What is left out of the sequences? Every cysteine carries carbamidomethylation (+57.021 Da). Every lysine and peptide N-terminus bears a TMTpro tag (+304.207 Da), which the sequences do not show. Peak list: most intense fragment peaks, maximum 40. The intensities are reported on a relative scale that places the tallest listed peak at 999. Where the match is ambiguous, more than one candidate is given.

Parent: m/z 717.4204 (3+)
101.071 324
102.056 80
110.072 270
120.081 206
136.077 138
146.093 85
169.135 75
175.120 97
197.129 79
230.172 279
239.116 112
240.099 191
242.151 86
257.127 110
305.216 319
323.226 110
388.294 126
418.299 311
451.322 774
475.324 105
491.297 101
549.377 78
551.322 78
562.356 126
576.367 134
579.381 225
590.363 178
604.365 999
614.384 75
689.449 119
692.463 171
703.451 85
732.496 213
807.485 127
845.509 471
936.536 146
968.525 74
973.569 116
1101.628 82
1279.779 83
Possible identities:
#1 IGELQQQIEDLQK	very strong
PTMs: only the fixed ones | Molecular formula: C82[13C]14H162N20[15N]4O30 | Monoisotopic mass: 2149.2240 Da | Error: +7.2 ppm | Bonds covered: 10 of 12 | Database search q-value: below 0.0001 | Source protein: Protein Hook homolog 1 (Hook1, Q8BIL5) | Protein positions: 517-529 | Species: Mus musculus | Stretches of unproven order: L4-Q5, E9-D10
Fragment matches: 101.07 is immonium Q, 102.06 is immonium E, 242.15 is int(LQ), 257.13 is int(QQ), 305.22 is cleaved tag, 418.30 is b1, 451.32 is y1, 475.32 is b2, 562.36 is y2-NH3, 576.37 is a3, 579.38 is y2, 604.37 is b3, 692.46 is y3, 845.51 is b5, 936.54 is y5, 973.57 is b6, 1101.63 is b7

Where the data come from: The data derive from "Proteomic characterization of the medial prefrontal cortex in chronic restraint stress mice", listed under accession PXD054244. The sample was sourced from Mus musculus. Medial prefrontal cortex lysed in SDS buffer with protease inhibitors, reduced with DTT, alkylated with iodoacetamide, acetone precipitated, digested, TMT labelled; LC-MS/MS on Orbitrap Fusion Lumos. The sample: material: medial prefrontal cortex. The digest was prepared with trypsin. Mass spectrometer used: Orbitrap Fusion Lumos.